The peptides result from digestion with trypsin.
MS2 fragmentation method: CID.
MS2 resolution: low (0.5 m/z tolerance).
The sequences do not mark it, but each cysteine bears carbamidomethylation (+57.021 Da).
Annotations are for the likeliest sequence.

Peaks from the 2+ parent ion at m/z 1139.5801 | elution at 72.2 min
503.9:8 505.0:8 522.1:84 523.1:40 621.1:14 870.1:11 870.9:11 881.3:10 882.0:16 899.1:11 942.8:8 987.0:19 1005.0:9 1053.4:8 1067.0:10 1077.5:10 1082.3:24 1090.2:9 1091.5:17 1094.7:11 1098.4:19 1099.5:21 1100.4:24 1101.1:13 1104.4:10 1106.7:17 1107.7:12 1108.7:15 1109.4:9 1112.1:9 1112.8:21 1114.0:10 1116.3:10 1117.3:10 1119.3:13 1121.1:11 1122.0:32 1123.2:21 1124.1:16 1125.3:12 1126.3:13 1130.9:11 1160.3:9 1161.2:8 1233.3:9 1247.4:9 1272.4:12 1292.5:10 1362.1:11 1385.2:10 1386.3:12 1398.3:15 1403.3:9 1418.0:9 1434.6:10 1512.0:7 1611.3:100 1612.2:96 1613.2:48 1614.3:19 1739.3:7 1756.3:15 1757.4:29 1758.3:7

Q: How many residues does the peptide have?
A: A total of 21 residues.

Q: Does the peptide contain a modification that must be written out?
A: Yes. What should be reported: cyclisation to pyroglutamate on the N-terminus.

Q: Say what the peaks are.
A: 522.1 -> y4, 621.1 -> y5 +V, 881.3 -> y7 +FL, 1611.3 -> y14, 899.1 -> y16 2+ +GK, 942.8 -> y17 2+ +S, 505.0 -> y4-NH3, 523.1 -> y4 M+1, 1612.2 -> y14 M+1

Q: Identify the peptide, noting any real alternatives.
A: [-17.0265]-QLVASGKPENFGGEFLVPSYR - high, 99%